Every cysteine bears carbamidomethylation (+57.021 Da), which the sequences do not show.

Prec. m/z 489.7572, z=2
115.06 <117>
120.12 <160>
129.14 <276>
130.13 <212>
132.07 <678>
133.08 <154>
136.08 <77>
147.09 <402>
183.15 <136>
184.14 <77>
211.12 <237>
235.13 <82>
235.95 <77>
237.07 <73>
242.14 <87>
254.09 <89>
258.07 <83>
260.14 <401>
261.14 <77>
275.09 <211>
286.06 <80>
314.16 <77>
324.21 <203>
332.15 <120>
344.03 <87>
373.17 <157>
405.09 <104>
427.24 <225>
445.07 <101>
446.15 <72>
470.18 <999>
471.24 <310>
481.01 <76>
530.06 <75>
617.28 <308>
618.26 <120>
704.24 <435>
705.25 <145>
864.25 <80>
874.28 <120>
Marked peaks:
y1 +K: 147.09
y2 +L: 260.14
y3 +L: 373.17
y4 +P: 470.18
y5 +F: 617.28
y6 +S: 704.24
y7 +C: 864.25
b2 +NC: 275.09
y1-H2O: 129.14
y2-H2O: 242.14
b2-NH3: 258.07
b3-H2O: 344.03
immonium F: 120.12
y4 M+1: 471.24
y5 M+1: 618.26
y6 M+1: 705.25
Peptide candidates: {"NCSFPLLK": 0.99}
Modifications: only the fixed ones
Calculated mass: 977.5004 Da
Error: -0.6 ppm
Bond coverage: 7 of 7

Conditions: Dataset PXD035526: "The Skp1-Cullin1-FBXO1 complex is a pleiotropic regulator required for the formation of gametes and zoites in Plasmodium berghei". The sample was sourced from Plasmodium berghei anka. Conditions of this sample: strain: ANKA; extract: anti-HA co-immunoprecipitation. Expect fragment mass errors of up to 0.5 m/z.